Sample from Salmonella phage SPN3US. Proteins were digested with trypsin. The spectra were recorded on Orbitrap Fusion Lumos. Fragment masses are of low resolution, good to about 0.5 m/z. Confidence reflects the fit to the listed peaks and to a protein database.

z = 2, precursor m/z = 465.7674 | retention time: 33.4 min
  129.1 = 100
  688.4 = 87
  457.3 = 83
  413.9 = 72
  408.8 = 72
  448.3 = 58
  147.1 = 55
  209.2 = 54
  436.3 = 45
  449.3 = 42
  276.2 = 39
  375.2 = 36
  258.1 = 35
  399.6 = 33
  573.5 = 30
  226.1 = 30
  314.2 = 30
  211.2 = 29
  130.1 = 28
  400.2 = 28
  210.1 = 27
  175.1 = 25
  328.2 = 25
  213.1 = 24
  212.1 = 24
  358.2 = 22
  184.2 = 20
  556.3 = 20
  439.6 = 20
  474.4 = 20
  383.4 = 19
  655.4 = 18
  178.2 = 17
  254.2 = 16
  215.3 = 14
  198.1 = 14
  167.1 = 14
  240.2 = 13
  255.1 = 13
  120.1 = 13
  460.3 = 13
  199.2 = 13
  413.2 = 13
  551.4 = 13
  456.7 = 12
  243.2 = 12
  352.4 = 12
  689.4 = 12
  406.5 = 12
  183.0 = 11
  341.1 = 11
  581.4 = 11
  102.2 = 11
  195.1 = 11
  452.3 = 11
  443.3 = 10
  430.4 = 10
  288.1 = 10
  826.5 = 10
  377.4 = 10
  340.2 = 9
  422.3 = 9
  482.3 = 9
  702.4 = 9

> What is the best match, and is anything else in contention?
NKDVVVEK (99%)

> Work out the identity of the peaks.
129.1 (y1-H2O), 147.1 (y1), 215.3 (a2), 226.1 (b2-NH3), 243.2 (b2), 276.2 (y2), 340.2 (b3-H2O), 341.1 (b3-NH3), 358.2 (b3), 375.2 (y3), 408.8 (y7^2), 456.7 (prec-H2O^2), 474.4 (y4), 556.3 (b5), 573.5 (y5), 655.4 (b6), 688.4 (y6), 689.4 (y6 isotope)

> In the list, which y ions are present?
y1, y2, y3, y4, y5, y6 and y7.

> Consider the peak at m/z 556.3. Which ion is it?
The peak at m/z 556.3 belongs to b5, i.e. the first 5 residues (NKDVV), charge 1+.